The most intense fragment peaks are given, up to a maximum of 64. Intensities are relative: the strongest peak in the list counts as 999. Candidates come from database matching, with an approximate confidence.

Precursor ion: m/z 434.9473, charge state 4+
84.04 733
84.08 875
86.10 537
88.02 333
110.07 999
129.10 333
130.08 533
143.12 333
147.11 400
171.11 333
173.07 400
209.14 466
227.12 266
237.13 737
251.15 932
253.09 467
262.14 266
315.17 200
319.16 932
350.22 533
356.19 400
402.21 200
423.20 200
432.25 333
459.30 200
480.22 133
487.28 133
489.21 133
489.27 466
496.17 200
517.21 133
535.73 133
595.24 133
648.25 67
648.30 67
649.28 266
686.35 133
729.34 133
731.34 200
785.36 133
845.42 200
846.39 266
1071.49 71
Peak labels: y1 +K 147.11, y2 +D 262.14, y3 +G 319.16, y4 +I 432.25, y5 +G 489.27, y6 +C(cam) 649.28, b2 +LH 251.15, b3 +V 350.22, b4 +H 487.28, b6 +DE 731.34, b7++ +N 423.20, b8++ +N 480.22, y1-H2O 129.10, y1-NH3 130.08, b9-H2O++ 535.73, int. GI-CO 143.12, int. GI 171.11, int. HV-CO 209.14, int. HV 237.13, int. HD 253.09, int. HVHD 489.21, int. HDEN 496.17, E-H2O immonium 84.04, K-NH3 immonium 84.08, L/I immonium 86.10, H immonium 110.07
First choice: LHVHDENNEC(cam)GIGDK
Certainty: 99%
Elemental formula: C70H109N23O27S; Error: +1.0 ppm; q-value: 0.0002; Order not fixed by the main ion series: L1-H2, D5-E6

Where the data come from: Phosphoproteomic-style LC-MS/MS runs of what is probably Klebsiella pneumoniae, with peptides enriched by hydroxy acid-modified metal oxide chromatography (HAMMOC). Runs include enriched samples, a precipitate fraction and a magA-labelled sample set, each in duplicate. Digestion: trypsin.